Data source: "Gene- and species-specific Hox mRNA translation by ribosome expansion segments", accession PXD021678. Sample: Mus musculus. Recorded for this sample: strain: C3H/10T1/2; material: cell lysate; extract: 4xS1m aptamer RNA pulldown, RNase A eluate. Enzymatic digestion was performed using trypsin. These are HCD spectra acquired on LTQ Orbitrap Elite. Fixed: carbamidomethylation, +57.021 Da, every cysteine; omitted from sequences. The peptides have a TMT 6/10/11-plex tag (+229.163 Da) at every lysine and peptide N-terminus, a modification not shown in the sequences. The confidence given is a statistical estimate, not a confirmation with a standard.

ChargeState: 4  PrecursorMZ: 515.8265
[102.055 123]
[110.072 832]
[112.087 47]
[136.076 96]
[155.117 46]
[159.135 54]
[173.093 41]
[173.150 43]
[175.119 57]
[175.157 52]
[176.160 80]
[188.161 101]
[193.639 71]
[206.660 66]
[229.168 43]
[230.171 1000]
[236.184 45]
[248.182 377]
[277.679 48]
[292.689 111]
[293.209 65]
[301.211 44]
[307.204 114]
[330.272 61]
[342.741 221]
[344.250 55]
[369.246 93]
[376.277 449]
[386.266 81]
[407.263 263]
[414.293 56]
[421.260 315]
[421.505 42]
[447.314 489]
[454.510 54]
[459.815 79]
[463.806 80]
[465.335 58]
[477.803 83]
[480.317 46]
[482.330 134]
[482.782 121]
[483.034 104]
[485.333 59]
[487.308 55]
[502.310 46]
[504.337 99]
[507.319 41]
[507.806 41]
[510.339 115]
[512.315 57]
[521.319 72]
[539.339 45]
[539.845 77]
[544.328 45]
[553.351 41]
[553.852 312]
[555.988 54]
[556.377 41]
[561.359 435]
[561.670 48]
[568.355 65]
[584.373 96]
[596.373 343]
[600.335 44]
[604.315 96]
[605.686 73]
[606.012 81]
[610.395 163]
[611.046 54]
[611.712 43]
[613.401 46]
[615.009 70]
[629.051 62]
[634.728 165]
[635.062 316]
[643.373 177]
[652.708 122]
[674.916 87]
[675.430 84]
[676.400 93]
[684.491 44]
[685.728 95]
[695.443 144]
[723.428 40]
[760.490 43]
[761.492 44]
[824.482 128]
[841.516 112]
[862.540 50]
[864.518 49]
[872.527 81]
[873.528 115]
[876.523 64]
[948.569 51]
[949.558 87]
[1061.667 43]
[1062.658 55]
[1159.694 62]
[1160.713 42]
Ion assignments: 376.277: y1 +K; 504.337: y2 +Q; 561.359: y3 +G; 459.815: y4^2 +K; 510.339: y5^2 +T; 553.852: y6^2 +S; 610.395: y7^2 +L; 407.263: y7^3; 674.916: y8^2 +E; 193.639: b1^2 +R; 613.401: b3 +IN; 307.204: b3^2; 841.516: b5 +VE; 421.260: b5^2; 477.803: b6^2 +L; 521.319: b7^2 +S; 487.308: y2-17; 544.328: y3-17; 482.330: b2-17; 596.373: b3-17; 695.443: b4-17; 824.482: b5-17; 512.315: b7-18^2; 102.055: E immonium; 112.087: R-17 immonium; 230.171: intact tag
Possible identities:
  RINVELSTKGQK	99%
Modified residues: only the fixed ones; Elemental formula: C82[13C]12H165N22[15N]3O25; Precursor mass error: +2.3 ppm; Matched intensity: 42%; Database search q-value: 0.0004; Measured neutral mass: 2059.277 Da